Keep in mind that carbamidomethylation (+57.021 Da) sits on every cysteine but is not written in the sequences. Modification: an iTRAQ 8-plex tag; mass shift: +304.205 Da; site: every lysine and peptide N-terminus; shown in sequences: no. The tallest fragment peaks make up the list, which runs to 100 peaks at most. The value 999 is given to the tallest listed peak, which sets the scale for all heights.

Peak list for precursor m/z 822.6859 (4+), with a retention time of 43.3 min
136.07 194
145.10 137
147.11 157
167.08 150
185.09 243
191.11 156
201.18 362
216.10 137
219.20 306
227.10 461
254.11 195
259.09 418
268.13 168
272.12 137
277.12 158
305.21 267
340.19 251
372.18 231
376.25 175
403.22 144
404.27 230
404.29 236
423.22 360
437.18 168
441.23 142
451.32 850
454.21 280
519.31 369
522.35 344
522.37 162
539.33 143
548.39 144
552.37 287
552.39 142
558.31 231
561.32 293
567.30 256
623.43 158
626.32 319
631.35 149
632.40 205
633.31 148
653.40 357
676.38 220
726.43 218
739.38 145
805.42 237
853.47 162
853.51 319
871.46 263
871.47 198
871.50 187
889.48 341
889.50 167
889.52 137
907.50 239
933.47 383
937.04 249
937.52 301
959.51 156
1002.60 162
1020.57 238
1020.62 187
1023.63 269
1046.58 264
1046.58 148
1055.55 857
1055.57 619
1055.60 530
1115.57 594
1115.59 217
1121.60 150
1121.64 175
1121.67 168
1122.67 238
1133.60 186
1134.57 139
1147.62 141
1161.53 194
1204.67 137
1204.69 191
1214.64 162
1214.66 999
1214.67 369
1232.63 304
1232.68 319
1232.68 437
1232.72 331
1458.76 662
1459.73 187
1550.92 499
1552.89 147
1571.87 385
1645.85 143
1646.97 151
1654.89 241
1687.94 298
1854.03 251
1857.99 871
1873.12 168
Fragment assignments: 136.07 [Y immonium] | 272.12 [int(PSS)] | 340.19 [int(PEI)] | 376.25 [b1] | 451.32 [y1] | 522.35 [y2] | 567.30 [b7 2+] | 626.32 [int(PEITNA)] | 653.40 [y3] | 676.38 [b3] | 805.42 [b4] | 853.47 [y5-H2O] | 871.47 [y5] | 933.47 [b5] | 1046.58 [b6] | 1055.55 [y7] | 1115.57 [b7-H2O] | 1133.60 [b7] | 1204.67 [a8] | 1214.64 [b8-H2O] | 1232.68 [b8] | 1458.76 [b10] | 1654.89 [b12-H2O] | 1857.99 [b14]
Interpretation: AYHEQLSVPEITNAVFEPSSMMAK, probability 0.99
Theoretical neutral mass: 3286.6827 Da
Error: +9.6 ppm
Share of listed intensity explained: 31%
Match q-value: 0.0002
Protein match: Tubulin alpha chain (Ahy_B10g106512, A0A444XB67)
Organism: Arachis hypogaea
Order taken from the database: Y2-H3, P9-E10, I11-A14, V15-E17, P18-S19, S20-M21

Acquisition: The sample under study is from Arachis hypogaea. Digest: trypsin. The spectra were recorded on TripleTOF 5600.